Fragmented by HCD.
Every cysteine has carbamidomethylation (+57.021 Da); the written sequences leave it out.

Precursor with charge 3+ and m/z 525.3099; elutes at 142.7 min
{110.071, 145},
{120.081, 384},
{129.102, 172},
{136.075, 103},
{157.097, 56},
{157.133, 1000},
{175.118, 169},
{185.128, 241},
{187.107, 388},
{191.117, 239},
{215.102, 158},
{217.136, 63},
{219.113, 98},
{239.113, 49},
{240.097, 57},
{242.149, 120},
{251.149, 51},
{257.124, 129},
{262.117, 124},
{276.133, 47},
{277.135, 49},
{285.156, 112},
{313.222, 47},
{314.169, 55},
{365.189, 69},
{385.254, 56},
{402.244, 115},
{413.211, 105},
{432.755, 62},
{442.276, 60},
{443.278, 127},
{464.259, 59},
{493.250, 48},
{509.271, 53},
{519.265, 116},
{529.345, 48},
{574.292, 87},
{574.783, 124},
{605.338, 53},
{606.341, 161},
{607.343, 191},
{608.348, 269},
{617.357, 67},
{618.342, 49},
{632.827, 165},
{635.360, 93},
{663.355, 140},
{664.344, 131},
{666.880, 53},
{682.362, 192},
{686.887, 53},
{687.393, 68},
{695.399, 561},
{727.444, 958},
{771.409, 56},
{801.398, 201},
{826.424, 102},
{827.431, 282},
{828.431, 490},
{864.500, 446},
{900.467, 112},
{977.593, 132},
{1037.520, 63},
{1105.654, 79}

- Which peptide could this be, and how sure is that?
    AIGVQQLHPTLIQR, 99%

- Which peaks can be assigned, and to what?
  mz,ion
110.071,imm H
129.102,internal-GV-CO
157.097,internal-GV
157.133,a2
175.118,y1
185.128,b2
242.149,b3
251.149,internal-LH
257.124,internal-QQ
285.156,internal-GVQ
413.211,internal-GVQQ
432.755,y7(2+)
464.259,b9-NH3(2+)
529.345,y4
608.348,y10-H2O(2+)
617.357,y10(2+)
686.887,y12-NH3(2+)
687.393,y12-NH3(2+) isotope
695.399,y12(2+)
727.444,y6
864.500,y7
977.593,y8
1105.654,y9